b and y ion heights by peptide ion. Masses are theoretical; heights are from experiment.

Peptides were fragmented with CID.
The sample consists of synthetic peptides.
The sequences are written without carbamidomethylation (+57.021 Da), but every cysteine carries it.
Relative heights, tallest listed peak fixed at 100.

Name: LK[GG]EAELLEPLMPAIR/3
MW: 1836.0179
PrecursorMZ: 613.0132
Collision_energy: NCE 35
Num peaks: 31
228.65 2 y4^2+
243.14 5 b3^2+
294.17 2 y5^2+
356.23 7 b2
359.24 2 y3
399.24 100 y7^2+
399.72 31 b6^2+
456.29 63 y4
463.76 12 y8^2+
485.27 4 b3
520.78 60 b8^2+
556.31 6 b4
569.31 11 b9^2+
576.84 4 y10^2+
587.33 26 y5
625.85 8 b10^2+
641.37 1 y11^2+
676.88 3 y12^2+
685.35 9 b5
691.37 20 b11^2+
700.42 6 y6
739.90 1 b12^2+
741.41 2 y13^2+
775.42 2 b13^2+
797.47 84 y7
798.44 45 b6
831.96 4 b14^2+
862.47 2 y14^2+
911.52 16 b7
926.51 7 y8
1040.56 37 b8

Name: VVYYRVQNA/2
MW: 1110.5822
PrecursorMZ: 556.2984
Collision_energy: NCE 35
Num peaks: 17
199.14 14 b2
204.10 7 y2
332.16 4 y3
362.21 6 b3
431.22 12 y4
454.75 2 b7^2+
457.23 56 y7^2+
506.76 4 y8^2+
511.77 19 b8^2+
525.27 7 b4
587.33 9 y5
681.37 11 b5
750.39 21 y6
780.44 12 b6
908.50 29 b7
913.45 100 y7
1012.52 2 y8

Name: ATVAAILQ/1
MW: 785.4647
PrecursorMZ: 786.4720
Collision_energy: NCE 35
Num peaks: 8
343.20 3 b4
373.24 6 y3
414.23 15 b5
444.28 5 y4
515.32 8 y5
527.32 100 b6
614.39 5 y6
640.40 95 b7

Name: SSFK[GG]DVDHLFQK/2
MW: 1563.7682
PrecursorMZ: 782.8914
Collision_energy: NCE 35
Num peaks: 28
275.17 8 y2
322.14 4 b3
389.69 15 b6^2+
394.21 3 y6^2+
422.24 65 y3
447.20 4 b7^2+
501.26 6 y8^2+
515.73 8 b8^2+
535.32 38 y4
564.28 29 b4
572.28 21 b9^2+
622.33 82 y9^2+
645.81 36 b10^2+
672.38 100 y5
679.30 24 b5
695.86 95 y10^2+
709.84 55 b11^2+
739.38 49 y11^2+
787.41 28 y6
886.48 51 y7
893.40 37 b7
1001.51 92 y8
1030.46 33 b8
1143.54 59 b9
1243.64 13 y9
1290.61 65 b10
1390.71 10 y10
1418.67 47 b11

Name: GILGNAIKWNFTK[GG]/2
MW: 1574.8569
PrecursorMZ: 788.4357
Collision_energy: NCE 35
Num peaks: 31
261.16 41 y1
284.20 5 b3
341.22 3 b4
362.20 60 y2
384.24 1 b8^2+
455.26 3 b5
469.25 7 y6^2+
509.27 75 y3
526.30 12 b6
534.30 1 b10^2+
561.31 4 y8^2+
607.84 3 b11^2+
618.33 9 y9^2+
623.31 39 y4
639.38 13 b7
646.84 34 y10^2+
658.36 4 b12^2+
703.38 79 y11^2+
759.92 17 y12^2+
767.48 11 b8
809.39 46 y5
937.49 100 y6
953.56 38 b9
1050.57 59 y7
1067.60 39 b10
1121.61 24 y8
1214.67 63 b11
1235.65 13 y9
1292.67 20 y10
1315.72 59 b12
1405.76 3 y11